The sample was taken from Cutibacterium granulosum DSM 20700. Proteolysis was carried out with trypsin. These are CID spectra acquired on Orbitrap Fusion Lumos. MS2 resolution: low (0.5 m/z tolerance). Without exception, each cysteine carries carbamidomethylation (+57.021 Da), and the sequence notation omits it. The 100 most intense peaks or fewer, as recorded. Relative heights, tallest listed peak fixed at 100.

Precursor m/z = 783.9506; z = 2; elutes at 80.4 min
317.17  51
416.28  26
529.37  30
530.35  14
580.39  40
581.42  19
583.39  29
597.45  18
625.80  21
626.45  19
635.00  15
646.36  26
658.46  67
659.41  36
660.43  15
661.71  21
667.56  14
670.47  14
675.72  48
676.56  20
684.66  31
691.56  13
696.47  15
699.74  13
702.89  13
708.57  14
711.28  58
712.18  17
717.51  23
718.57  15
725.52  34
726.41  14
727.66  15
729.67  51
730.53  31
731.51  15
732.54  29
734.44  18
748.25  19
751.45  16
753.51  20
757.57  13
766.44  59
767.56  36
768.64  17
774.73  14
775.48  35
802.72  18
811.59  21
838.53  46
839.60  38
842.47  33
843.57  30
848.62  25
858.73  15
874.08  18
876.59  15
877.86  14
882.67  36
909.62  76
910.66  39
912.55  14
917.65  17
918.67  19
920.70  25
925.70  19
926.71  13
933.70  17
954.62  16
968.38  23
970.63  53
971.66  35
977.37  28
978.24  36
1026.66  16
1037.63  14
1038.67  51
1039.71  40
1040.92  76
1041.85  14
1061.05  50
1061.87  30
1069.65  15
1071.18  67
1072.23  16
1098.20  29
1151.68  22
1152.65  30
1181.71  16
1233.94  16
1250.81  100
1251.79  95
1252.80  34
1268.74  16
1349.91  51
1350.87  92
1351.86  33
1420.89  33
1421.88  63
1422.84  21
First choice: GAALNAVQLAELVVAQ (secure, 99%)
Modifications: none
Elemental formula: C69H119N19O22
Theoretical neutral mass: 1565.8777 Da
Precursor error: +5.7 ppm
Bonds covered: 10 of 15
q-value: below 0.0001
Protein match: Aspartate-semialdehyde dehydrogenase (asd, U1EYL2)
Observed mass: 1565.887 Da
Fragment ions:
317.17  y3
416.28  y4
529.37  y5
658.46  y6
842.47  y8
970.63  y9
1069.65  y10
597.45  b7
725.52  b8
838.53  b9
909.62  b10
1038.67  b11
1151.68  b12
1250.81  b13
1349.91  b14
1420.89  b15
580.39  b7-NH3
530.35  y5 isotope
581.42  b7-NH3 isotope
659.41  y6 isotope
726.41  b8 isotope
910.66  b10 isotope
971.66  y9 isotope
1039.71  b11 isotope
1251.79  b13 isotope